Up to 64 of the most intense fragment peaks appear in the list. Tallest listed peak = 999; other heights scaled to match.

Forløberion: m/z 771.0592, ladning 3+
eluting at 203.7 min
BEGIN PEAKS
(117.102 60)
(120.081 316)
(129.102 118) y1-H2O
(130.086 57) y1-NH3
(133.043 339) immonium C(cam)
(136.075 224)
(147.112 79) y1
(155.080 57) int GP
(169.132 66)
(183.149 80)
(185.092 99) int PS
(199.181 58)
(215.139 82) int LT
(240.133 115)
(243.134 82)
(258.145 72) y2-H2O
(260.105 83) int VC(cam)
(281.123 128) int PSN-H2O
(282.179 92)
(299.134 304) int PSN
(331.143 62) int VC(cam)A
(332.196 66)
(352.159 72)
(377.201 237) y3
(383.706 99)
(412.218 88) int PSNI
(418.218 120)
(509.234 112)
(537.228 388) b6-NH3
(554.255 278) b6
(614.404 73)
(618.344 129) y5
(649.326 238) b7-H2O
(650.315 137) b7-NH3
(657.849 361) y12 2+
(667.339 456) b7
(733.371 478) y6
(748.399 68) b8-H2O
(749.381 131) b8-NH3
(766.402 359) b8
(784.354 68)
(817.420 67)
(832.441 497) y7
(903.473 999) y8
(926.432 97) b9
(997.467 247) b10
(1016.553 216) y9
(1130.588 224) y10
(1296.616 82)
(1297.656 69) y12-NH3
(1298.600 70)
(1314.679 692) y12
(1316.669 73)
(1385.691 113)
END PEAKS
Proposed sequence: QGN(deam)GPVLVC(cam)APSNIAVDQLTEK
Conf.: 0.99
Mods: deamidation on N3 and carbamidomethylation on C9
Precursor mass error: +1.4 ppm
Intensity explained: 79%
Protein: Regulator of nonsense transcripts 1 (UPF1, Q92900)
Taxon: Homo sapiens
Residues the ladder does not order: Q1-V6, P11-S12, Q18-L19, T20-E21

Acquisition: This sample is of Homo sapiens origin. Recorded for this sample: fraction: 05. Protein cleavage by trypsin. Dissociation method: HCD.